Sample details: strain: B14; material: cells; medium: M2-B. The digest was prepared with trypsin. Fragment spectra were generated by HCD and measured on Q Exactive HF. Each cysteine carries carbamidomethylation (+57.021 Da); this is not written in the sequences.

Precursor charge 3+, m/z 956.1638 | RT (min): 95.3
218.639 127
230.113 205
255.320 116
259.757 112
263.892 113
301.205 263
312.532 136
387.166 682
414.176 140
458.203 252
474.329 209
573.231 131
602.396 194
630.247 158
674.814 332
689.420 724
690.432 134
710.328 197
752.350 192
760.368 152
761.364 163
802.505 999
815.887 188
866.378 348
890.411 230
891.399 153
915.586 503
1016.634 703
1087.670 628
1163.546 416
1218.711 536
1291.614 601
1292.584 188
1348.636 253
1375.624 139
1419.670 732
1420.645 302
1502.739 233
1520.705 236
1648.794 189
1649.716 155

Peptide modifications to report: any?
Yes; cyclisation to pyroglutamate on the N-terminus.

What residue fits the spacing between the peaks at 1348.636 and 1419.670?
The spacing of 71.034 matches alanine (A), whose residue mass is 71.037.

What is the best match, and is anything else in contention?
(pyro)-QFQADGVHPSIQGATQMATIISQTLLK (99%)

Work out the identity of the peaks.
| m/z | ion |
|---|---|
| 230.11 | int TQ |
| 387.17 | b3 |
| 458.20 | b4 |
| 474.33 | y4 |
| 573.23 | b5 |
| 630.25 | b6 |
| 674.81 | b13++ |
| 689.42 | y6 |
| 710.33 | b14++ |
| 752.35 | b15-NH3++ |
| 802.51 | y7 |
| 815.89 | b16-H2O++ |
| 866.38 | b8 |
| 890.41 | b17++ |
| 915.59 | y8 |
| 1016.63 | y9 |
| 1087.67 | y10 |
| 1163.55 | b11 |
| 1218.71 | y11 |
| 1291.61 | b12 |
| 1348.64 | b13 |
| 1419.67 | b14 |
| 1520.71 | b15 |

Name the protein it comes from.
Putative xylanase (PBR_1233, D8E072), residues 440 to 466.